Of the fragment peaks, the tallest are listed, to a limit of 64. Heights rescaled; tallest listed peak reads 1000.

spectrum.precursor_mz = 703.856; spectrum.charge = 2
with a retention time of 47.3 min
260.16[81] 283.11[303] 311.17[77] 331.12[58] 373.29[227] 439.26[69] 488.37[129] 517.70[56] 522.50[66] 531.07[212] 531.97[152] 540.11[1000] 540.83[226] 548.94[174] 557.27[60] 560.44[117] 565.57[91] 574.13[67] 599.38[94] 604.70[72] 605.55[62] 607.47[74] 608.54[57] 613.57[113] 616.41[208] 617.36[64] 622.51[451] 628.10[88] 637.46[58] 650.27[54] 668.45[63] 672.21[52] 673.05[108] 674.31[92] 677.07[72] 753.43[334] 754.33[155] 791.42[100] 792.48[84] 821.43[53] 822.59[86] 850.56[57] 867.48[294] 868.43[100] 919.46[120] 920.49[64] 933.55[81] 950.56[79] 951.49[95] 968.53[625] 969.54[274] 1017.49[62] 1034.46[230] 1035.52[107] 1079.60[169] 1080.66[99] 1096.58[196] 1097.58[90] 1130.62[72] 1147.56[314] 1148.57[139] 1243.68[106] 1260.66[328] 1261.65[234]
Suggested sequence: YFQTNHQDLIK (99%)
Elemental formula: C64H95N17O19
Monoisotopic mass: 1405.6990 Da
Cleavages seen: 10 of 10
Protein: Uncharacterized protein (mhp366, Q600T8)
Location: 388-398
Order not shown by the fragments: none
Identified fragments: y2 at 260.16, y3 at 373.29, y4 at 488.37, y5 at 616.41, y6 at 753.43, y7 at 867.48, y8 at 968.53, y9 at 1096.58, y9(2+) at 548.94, y10 at 1243.68, y10(2+) at 622.51, b2 at 311.17, b3 at 439.26, b6 at 791.42, b7 at 919.46, b8 at 1034.46, b8(2+) at 517.70, b9 at 1147.56, b10 at 1260.66, y5-NH3 at 599.38, y7-NH3 at 850.56, y8-H2O at 950.56, y8-NH3 at 951.49, y9-NH3 at 1079.60, b8-NH3 at 1017.49, b9-NH3 at 1130.62, a2 at 283.11, b4 or y9-H2O(2+) at 540.11, y5+i at 617.36, y6+i at 754.33, y7+i at 868.43, b7+i at 920.49, y8+i at 969.54, b8+i at 1035.52, y9-NH3+i at 1080.66, y9+i at 1097.58, b9+i at 1148.57, b10+i at 1261.65

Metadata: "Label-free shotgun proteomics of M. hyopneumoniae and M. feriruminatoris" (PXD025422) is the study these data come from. Species in the dataset: Mesomycoplasma hyopneumoniae 232 and Mycoplasma feriruminatoris. Washed cell pellets lysed in urea or SDS (FASP) buffer, reduced, alkylated, digested with Lys-C then trypsin, C18 desalted; nanoLC C18 120 min gradient on LTQ-Orbitrap Velos Pro, positive DDA top-20 CID. Experimental condition: strain: 232; material: cells; medium: Hayflick medium without glucose with 0.5% sodium pyruvate; time: 48 h growth. The peptides come from proteins digested with trypsin. Acquisition details: instrument LTQ Orbitrap Velos, fragmentation CID. Fragment tolerance: 0.5 m/z.